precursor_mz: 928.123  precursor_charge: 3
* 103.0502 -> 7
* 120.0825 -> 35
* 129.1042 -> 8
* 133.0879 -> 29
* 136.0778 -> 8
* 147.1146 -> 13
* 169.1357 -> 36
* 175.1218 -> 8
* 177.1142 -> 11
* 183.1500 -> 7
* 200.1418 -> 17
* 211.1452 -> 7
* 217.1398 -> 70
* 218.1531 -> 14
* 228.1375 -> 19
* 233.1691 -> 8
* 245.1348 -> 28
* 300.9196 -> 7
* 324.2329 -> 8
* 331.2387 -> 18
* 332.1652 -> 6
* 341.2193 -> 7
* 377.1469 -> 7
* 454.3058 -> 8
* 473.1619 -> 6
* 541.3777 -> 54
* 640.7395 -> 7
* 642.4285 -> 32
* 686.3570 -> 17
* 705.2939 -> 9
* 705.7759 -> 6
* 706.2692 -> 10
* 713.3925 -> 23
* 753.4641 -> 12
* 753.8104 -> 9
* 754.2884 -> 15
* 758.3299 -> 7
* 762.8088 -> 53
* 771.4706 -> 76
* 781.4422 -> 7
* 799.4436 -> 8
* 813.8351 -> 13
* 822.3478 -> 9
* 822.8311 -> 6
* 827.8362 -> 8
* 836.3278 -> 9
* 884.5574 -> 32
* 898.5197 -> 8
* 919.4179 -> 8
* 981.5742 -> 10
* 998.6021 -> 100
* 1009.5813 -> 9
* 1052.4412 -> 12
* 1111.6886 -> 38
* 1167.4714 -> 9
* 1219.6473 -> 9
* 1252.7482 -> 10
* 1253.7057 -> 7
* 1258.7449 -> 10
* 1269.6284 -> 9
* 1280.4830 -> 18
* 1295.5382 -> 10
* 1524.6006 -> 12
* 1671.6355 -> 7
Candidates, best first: {"IMSSAMHFM[Oxidation]DQNDFINIETPILAK": "75%", "IMSSAM[Oxidation]HFMDQNDFINIETPILAK": "25%"}
Same sequence; the site is what is uncertain.
Measured neutral mass: 2781.347 Da
Interpreted peaks for the leading candidate:
imm. F	120.0825
y1-18	129.1042
y1	147.1146
int PI-28	183.1500
y2-18	200.1418
int PI	211.1452
a2	217.1398
y2	218.1531
int IN	228.1375
b2	245.1348
int PIL	324.2329
y3	331.2387
b3	332.1652
int NDF	377.1469
y5	541.3777
y6	642.4285
b12^2+	705.2939
y7-18	753.4641
b13-18^2+	753.8104
b13-17^2+	754.2884
b7	758.3299
b13^2+	762.8088
y7	771.4706
y14-18^2+	799.4436
b14-17^2+	827.8362
y8	884.5574
y9-17	981.5742
y9	998.6021
b9	1052.4412
y10	1111.6886
b10	1167.4714
y11	1258.7449
y22^2+	1269.6284
b11	1295.5382
b13	1524.6006

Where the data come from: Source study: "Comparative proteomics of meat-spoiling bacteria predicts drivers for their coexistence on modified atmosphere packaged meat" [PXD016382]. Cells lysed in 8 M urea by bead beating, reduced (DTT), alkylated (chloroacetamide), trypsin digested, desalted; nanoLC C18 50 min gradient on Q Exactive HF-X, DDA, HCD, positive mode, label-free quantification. Sample details: material: bacterial cells; medium: meat simulation medium; time: exponential growth phase. The enzyme used for digestion was trypsin. Mass spectrometer Q Exactive HF-X, fragmentation HCD.